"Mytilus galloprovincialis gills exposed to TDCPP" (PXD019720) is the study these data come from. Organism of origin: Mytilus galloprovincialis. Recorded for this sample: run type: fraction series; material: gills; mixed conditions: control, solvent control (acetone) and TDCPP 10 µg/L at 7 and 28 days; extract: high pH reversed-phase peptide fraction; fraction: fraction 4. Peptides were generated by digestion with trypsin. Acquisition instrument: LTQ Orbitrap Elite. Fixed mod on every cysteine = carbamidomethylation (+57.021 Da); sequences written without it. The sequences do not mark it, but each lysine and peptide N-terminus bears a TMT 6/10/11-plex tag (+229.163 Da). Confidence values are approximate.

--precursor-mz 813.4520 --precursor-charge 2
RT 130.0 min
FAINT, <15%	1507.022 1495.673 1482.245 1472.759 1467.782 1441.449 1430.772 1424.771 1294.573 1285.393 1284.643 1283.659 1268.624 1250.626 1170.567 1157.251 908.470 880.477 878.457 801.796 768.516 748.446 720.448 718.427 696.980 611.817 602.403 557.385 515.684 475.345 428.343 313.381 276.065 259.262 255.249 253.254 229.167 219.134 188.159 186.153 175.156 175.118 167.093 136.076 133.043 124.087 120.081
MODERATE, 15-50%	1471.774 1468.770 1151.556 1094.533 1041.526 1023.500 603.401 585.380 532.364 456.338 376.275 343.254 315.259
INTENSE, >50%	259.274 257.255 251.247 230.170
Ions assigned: {"133.043": "immonium C(cam)", "136.076": "immonium Y", "230.170": "whole tag", "315.259": "a1", "343.254": "b1", "376.275": "y1", "428.343": "a2", "456.338": "b2", "475.345": "y2", "532.364": "y3", "557.385": "a3", "585.380": "b3", "603.401": "y4", "718.427": "y5", "720.448": "a4", "748.446": "b4", "878.457": "y6", "880.477": "a5", "908.470": "b5", "1023.500": "b6", "1041.526": "y7", "1094.533": "b7", "1151.556": "b8", "1170.567": "y8", "1250.626": "b9", "1283.659": "y9"}
Best hit: LLEYCDAGVK 99%
Modified residues: only the fixed ones
Formula: C67[13C]8H122N14[15N]2O21S
Theoretical neutral mass: 1624.8900 Da
Precursor error: -0.4 ppm
Matched intensity: 50%
Bond coverage: 9 of 9
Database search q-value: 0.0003
Protein match: Formyltetrahydrofolate dehydrogenase (MGAL_10B056809, A0A8B6EE15)
Residues: 181-190
Protein's organism: Mytilus galloprovincialis
Stretches of unproven order: none